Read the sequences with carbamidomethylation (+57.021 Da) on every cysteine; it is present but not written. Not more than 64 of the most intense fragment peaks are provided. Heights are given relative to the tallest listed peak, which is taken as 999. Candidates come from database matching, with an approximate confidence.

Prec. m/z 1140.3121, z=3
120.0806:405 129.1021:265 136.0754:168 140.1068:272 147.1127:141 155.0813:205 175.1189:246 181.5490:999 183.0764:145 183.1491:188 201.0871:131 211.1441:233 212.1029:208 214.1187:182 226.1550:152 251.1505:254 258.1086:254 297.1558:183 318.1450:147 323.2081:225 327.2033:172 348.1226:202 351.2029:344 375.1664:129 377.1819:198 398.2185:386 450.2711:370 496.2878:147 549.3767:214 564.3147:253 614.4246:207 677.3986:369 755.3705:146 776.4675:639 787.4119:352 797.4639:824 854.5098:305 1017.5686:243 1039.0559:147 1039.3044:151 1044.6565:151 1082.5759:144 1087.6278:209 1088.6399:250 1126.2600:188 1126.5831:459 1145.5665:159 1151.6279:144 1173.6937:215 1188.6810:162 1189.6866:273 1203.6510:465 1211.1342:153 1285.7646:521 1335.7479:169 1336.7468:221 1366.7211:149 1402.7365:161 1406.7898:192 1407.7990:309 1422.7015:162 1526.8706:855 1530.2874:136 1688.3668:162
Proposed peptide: MTDLTSSIPKPLLPVGNKPLIWYPLNLLER - 90%
Modifications: none | Monoisotopic mass: 3417.9098 Da | Bonds covered: 7 of 29 | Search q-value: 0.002 | Taxon: Homo sapiens | Observed mass: 3417.914 Da | Order taken from the database: M1-D3, L4-I8, P9-K18, P19-I21, P24-E29
Interpreted peaks:
ion	m/z
y12+	1526.8706
y22++	1285.7646
y9+	1203.6510
y7+	854.5098
y1+	175.1189
y8+	1017.5686
internal-PKP	323.2081
internal-PKPLL	549.3767
b3+	348.1226
Y immonium	136.0754
internal-PVGNK	496.2878

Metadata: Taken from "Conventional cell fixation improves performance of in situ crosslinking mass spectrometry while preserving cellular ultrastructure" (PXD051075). Species in the dataset: Escherichia coli and Homo sapiens. Experimental condition: strain: A549; material: cells; treatment: no fixation; dose: 1 mM labeling reagent; time: 30 min labeling; medium: Ham's F-12K with 10% FBS. Cleaved with trypsin. Mass spectrometer Orbitrap Eclipse, fragmentation HCD.